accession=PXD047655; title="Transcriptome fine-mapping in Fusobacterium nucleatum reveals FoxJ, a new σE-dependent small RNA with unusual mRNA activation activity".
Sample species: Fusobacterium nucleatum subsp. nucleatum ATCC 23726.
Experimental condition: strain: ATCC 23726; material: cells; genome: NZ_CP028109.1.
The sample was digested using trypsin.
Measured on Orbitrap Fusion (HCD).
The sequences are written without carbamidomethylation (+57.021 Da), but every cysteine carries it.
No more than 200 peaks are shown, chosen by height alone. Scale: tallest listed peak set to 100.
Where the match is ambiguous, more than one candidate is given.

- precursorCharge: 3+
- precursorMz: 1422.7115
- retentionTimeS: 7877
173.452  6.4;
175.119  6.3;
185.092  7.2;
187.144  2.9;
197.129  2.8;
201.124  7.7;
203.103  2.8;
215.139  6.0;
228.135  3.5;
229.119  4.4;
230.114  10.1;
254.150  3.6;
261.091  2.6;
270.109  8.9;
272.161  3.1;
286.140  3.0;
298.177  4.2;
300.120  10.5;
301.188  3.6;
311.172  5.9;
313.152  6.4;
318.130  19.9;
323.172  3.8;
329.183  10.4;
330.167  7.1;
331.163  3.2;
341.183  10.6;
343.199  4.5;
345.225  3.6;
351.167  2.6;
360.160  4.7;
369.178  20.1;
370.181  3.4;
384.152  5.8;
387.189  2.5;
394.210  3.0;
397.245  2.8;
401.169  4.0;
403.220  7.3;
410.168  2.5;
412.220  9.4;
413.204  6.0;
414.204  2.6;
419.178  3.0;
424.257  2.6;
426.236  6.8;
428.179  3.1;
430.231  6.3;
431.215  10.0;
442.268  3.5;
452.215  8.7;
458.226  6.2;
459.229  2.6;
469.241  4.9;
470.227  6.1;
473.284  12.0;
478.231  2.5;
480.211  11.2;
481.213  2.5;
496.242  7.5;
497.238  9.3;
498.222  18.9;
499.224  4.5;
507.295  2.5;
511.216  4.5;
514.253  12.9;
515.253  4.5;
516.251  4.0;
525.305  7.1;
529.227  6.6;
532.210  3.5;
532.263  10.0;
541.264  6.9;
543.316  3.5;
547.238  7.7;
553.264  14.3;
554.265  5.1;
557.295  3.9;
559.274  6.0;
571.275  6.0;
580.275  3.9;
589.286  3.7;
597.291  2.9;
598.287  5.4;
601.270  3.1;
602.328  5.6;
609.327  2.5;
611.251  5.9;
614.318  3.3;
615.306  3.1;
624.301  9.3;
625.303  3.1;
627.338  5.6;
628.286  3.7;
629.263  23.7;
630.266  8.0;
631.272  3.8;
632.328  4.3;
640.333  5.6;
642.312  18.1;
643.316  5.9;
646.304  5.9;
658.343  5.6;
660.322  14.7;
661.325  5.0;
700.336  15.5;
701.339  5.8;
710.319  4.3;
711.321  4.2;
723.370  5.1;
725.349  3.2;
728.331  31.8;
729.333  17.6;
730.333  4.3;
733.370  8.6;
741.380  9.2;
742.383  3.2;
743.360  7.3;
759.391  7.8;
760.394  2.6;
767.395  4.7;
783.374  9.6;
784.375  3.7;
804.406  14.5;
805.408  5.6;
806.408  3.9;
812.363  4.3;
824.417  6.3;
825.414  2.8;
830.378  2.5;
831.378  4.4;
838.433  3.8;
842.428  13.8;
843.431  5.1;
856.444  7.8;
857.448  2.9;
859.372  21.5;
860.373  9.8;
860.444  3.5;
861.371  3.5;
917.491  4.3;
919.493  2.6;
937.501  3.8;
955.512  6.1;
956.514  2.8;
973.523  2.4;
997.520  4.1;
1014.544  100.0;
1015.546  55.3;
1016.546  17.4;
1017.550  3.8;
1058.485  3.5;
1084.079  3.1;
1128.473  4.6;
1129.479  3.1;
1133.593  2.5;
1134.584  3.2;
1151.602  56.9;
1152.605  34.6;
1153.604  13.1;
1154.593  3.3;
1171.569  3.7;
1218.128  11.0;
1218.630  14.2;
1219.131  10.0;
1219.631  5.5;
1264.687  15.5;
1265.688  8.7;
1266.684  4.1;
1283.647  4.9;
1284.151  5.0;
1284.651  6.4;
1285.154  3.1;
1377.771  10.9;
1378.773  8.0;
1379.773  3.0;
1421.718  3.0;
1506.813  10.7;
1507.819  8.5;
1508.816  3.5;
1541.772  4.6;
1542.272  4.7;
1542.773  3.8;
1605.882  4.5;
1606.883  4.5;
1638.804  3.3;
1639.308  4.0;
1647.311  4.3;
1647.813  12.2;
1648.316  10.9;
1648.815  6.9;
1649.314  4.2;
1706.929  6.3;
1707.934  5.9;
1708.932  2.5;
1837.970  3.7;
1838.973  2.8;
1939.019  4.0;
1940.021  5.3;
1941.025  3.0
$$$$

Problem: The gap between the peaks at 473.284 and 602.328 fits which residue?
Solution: The gap is 129.044, which matches glutamate (E), residue mass 129.043.

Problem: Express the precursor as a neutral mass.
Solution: The calculation (m/z − 1.00728) × 3 returns 4265.113 Da.

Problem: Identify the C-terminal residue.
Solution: That is arginine (R).

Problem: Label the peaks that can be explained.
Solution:
mz,ion
175.12,y1
185.09,b2-H2O
187.14,internal IT-CO
197.13,internal IT-H2O
201.12,internal VT
203.10,b2
215.14,internal IT
228.14,internal NI
229.12,internal DI
230.11,internal TGA
254.15,internal ITG-H2O
261.09,internal EM
270.11,internal PDG
272.16,internal ITG
286.14,internal GVE
300.12,b3-H2O
311.17,internal NIT-H2O
318.13,b3
329.18,internal NIT
330.17,internal TDI
343.20,internal ITGA
345.23,y3
360.16,internal VEM
369.18,internal PDGV
370.18,internal PDGV+i
384.15,internal PGDN
387.19,internal DITG
401.17,internal DGVE
403.22,a4
413.20,b4-H2O
414.20,b4-H2O+i
431.22,b4
459.23,internal VEMV
473.28,y4
497.24,internal PGDNI
498.22,internal PDGVE
499.22,internal PDGVE+i
514.25,b5-H2O
515.25,b5-H2O+i
532.26,b5
571.28,b6-H2O
589.29,b6
598.29,internal PGDNIT
602.33,y5
629.26,internal PDGVEM
630.27,internal PDGVEM+i
631.27,internal PDGVEM+2i
632.33,a7
642.31,b7-H2O
643.32,b7-H2O+i
660.32,b7
661.33,b7+i
733.37,y6
741.38,b8-H2O
742.38,b8-H2O+i
759.39,b8
760.39,b8+i
804.41,y7
805.41,y7+i
806.41,y7+2i
842.43,b9-H2O
843.43,b9-H2O+i
860.44,b9
917.49,y8
919.49,y16^2
955.51,b10-H2O
956.51,b10-H2O+i
973.52,b10
997.52,y9-NH3
1014.54,y9
1015.55,y9+i
1016.55,y9+2i
1017.55,y9+3i
1133.59,y10-H2O
1134.58,y10-NH3
1151.60,y10
1152.61,y10+i
1153.60,y10+2i
1218.13,y22^2
1218.63,y22^2+i
1219.13,y22^2+2i
1219.63,y22^2+3i
1264.69,y11
1265.69,y11+i
1266.68,y11+2i
1283.65,y23^2
1284.15,y23^2+i
1284.65,y23^2+2i
1285.15,y23^2+3i
1377.77,y12
1378.77,y12+i
1379.77,y12+2i
1506.81,y13
1507.82,y13+i
1508.82,y13+2i
1605.88,y14
1606.88,y14+i
1638.80,y30-NH3^2
1639.31,y30-NH3^2+i
1647.31,y30^2
1647.81,y30^2+i
1648.32,y30^2+2i
1648.82,y30^2+3i
1706.93,y15
1707.93,y15+i
1708.93,y15+2i
1837.97,y16
1838.97,y16+i
1939.02,y17
1940.02,y17+i
1941.03,y17+2i

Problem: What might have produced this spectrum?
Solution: TTDITGAVTLPDGVEMVMPGDNITMTVELIHPIAMEQGLR [secure]

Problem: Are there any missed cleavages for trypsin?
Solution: None.

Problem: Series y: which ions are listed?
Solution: y1, y3, y4, y5, y6, y7, y8, y9, y10, y11, y12, y13, y14, y15, y16, y17, y22, y23 and y30.

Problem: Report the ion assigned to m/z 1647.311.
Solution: What appears at m/z 1647.311 is y30^2, namely the last 30 residues (PDGVEMVMPGDNITMTVELIHPIAMEQGLR), charge 2+.